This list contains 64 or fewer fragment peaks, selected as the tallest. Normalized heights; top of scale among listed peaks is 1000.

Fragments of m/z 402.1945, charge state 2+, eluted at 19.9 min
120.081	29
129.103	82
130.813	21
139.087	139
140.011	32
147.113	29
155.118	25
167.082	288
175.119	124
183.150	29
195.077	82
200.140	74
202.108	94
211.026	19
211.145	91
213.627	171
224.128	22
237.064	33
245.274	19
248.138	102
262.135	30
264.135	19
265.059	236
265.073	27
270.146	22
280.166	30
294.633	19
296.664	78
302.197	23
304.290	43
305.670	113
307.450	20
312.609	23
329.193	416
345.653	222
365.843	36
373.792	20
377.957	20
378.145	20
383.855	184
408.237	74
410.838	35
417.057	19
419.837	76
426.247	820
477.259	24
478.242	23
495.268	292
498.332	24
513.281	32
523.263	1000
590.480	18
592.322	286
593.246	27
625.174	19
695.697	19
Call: LPS[Phospho]PPGR
Confidence: fairly confident, 90%
Other possibilities: IPS[Phospho]PPGR, doubtful, 10%
These differ only by I and L, which have the same mass.
Modified residues: phosphorylation on S3
Formula: C32H55N10O12P
Monoisotopic mass: 802.3739 Da
Precursor mass error: +0.7 ppm
Intensity explained: 52%
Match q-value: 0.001
Neutral mass: 802.374 Da
Order taken from the database: P5-G6
Marked peaks (first sequence): y1 = 175.12 | y3 = 329.19 | y4 = 426.25 | y4²⁺ = 213.63 | y5 = 593.25 | y6²⁺ = 345.65 | b2 = 211.15 | b3 = 378.15 | y4-H2O = 408.24 | y5-H3PO4 = 495.27 | y5-H3PO4²⁺ = 248.14 | y6-H3PO4 = 592.32 | y6-H3PO4²⁺ = 296.66 | b3-H3PO4 = 280.17 | a2 = 183.15 | int PS[Phospho]-CO = 237.06 | int PS[Phospho] = 265.06

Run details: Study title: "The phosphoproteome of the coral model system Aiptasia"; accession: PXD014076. The material is from Exaiptasia diaphana. Digested with trypsin. These are HCD spectra.